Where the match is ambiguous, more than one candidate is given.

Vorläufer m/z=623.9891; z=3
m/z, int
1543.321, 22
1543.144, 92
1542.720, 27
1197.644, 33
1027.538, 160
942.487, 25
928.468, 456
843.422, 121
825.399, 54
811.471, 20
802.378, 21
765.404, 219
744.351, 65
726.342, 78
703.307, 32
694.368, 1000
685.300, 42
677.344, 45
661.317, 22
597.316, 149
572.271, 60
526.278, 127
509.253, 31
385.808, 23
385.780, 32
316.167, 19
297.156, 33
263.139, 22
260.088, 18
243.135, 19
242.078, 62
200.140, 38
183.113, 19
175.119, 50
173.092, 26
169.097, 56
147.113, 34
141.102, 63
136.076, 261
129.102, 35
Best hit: DSGVNVTAVVYAPAFGFR
Certainty: high
Close rivals: none
PTMs: none
Formula: C86H128N22O25
Monoisotopic mass: 1868.9421 Da
Matched intensity: 85%
Measured neutral mass: 1868.945 Da
Order taken from the database: D1-G3, V4-V6, F15-F17
What each peak is: 694.368 [y6], 928.468 [y8], 136.076 [Y immonium], 765.404 [y7], 1027.538 [y9], 597.316 [y5], 526.278 [y4], 843.422 [b9], 726.342 [b8-H2O], 744.351 [b8], 141.102 [int. AP-CO], 242.078 [b3-H2O], 572.271 [b6], 169.097 [int. AP], 175.119 [y1], 677.344 [y6-NH3], 1197.644 [y11], 509.253 [y4-NH3], 173.092 [int. TA], 942.487 [b10], 263.139 [int. VY], 316.167 [int. PAF], 260.088 [b3]

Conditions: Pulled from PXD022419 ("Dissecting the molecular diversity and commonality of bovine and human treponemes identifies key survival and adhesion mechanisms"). The sample: organism: Treponema phagedenis; material: cell pellet. Cleavage enzyme: trypsin. Acquisition instrument: Q Exactive.